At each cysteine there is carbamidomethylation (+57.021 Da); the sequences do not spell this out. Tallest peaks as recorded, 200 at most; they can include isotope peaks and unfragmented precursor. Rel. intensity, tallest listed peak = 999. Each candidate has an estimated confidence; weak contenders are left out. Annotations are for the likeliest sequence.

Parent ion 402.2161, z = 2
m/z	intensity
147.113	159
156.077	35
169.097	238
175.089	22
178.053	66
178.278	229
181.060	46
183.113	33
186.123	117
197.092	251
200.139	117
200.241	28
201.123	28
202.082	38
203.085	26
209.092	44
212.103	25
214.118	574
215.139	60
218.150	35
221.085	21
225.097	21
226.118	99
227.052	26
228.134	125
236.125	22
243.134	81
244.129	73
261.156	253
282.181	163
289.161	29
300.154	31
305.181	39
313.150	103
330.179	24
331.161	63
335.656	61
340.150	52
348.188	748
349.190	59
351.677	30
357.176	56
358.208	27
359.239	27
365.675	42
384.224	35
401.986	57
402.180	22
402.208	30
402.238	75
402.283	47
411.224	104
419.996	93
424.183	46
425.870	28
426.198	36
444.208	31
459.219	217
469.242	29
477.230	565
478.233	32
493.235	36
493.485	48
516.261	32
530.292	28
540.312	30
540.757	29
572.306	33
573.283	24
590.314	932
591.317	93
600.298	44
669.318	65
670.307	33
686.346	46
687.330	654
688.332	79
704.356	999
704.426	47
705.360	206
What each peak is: y6 704.356; y5 590.314; y3 348.188; y6-NH3 687.330; b2 214.118; y4 477.230; y2 261.156; b2-NH3 197.092; y4-H2O 459.219; y6 13C 705.360; y1 147.113; internal NL 228.134; a2 186.123; internal NL-CO 200.139; y5 13C 591.317; internal LE 243.134; y6-NH3 13C 688.332; y2-NH3 244.129; y3-NH3 331.161; internal LE-CO 215.139; y3 13C 349.190; internal NLE 357.176; y6-H2O 686.346; internal SN 202.082; y5-H2O 572.306; y4 13C 478.233; internal NLES 444.208; y5-NH3 573.283; y3-H2O 330.179
Peptide: VNLESNK
Match probability: 0.99
Close rivals: -
Calculated monoisotopic mass: 802.4185 Da
Mass error: -1.0 ppm
Protein match: Centlein (CNTLN, Q9NXG0)
Protein positions: 1159-1165
Protein's organism: Homo sapiens
Neutral mass: 802.418 Da

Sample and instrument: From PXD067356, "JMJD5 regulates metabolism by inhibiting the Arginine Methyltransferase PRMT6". Species in the dataset: Homo sapiens and Mus musculus. Sample conditions: genotype: JMJD5 wild type. The sample was digested using trypsin. Fragmentation by HCD; spectra measured on Orbitrap Fusion Lumos.